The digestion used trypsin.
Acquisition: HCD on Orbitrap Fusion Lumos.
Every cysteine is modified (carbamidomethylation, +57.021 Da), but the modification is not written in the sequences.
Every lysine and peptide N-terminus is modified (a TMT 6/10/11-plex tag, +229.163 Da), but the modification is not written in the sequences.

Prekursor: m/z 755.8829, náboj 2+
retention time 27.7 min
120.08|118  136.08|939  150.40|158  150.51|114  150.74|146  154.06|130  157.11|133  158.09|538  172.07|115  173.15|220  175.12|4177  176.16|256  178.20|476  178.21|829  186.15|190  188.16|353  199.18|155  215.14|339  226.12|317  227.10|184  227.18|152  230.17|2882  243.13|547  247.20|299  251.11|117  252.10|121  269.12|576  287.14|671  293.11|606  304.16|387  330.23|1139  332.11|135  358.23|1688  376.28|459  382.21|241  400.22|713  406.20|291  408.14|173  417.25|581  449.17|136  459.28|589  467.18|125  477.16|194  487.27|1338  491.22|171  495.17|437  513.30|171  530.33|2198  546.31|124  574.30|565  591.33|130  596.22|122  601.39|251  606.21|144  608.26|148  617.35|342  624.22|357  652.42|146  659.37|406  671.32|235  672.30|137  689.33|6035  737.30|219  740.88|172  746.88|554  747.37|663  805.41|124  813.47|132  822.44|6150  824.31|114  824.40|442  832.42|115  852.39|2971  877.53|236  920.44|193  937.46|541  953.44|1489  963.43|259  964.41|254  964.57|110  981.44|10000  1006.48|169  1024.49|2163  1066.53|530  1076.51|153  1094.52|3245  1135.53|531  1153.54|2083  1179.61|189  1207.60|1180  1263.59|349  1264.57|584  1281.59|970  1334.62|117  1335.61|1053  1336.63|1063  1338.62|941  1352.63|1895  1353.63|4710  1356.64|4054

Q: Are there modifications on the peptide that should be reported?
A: None to report.

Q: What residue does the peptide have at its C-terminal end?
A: Arginine [R].

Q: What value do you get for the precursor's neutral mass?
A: The expression (m/z − 1.00728) × 2 evaluates to 1509.751 Da.

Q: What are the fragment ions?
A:
m/z 175.12: y(1)
m/z 304.16: y(2)
m/z 417.25: y(3)
m/z 530.33: y(4)
m/z 659.37: y(5)
m/z 822.44: y(6)
m/z 937.46: y(7)
m/z 1024.49: y(8)
m/z 1153.54: y(9)
m/z 358.23: b(1)
m/z 487.27: b(2)
m/z 574.30: b(3)
m/z 689.33: b(4)
m/z 852.39: b(5)
m/z 981.44: b(6)
m/z 1094.52: b(7)
m/z 1207.60: b(8)
m/z 157.11: y(1)-H2O
m/z 158.09: y(1)-NH3
m/z 287.14: y(2)-NH3
m/z 400.22: y(3)-NH3
m/z 513.30: y(4)-NH3
m/z 805.41: y(6)-NH3
m/z 920.44: y(7)-NH3
m/z 1006.48: y(8)-H2O
m/z 1135.53: y(9)-H2O
m/z 671.32: b(4)-H2O
m/z 672.30: b(4)-NH3
m/z 963.43: b(6)-H2O
m/z 964.41: b(6)-NH3
m/z 1076.51: b(7)-H2O
m/z 330.23: a(1)
m/z 459.28: a(2)
m/z 546.31: a(3)
m/z 824.40: a(5)
m/z 953.44: a(6)
m/z 1066.53: a(7)
m/z 1179.61: a(8)
m/z 746.88: prec-H2O(2+)
m/z 747.37: prec-NH3(2+)
m/z 199.18: int IL-CO
m/z 215.14: int EI-CO
m/z 227.18: int IL
m/z 243.13: int EI
m/z 293.11: int YE
m/z 332.11: int ESD
m/z 406.20: int YEI
m/z 408.14: int DYE
m/z 495.17: int ESDY
m/z 136.08: immonium Y
m/z 230.17: whole tag

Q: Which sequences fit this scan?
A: QESDYEILER 0.99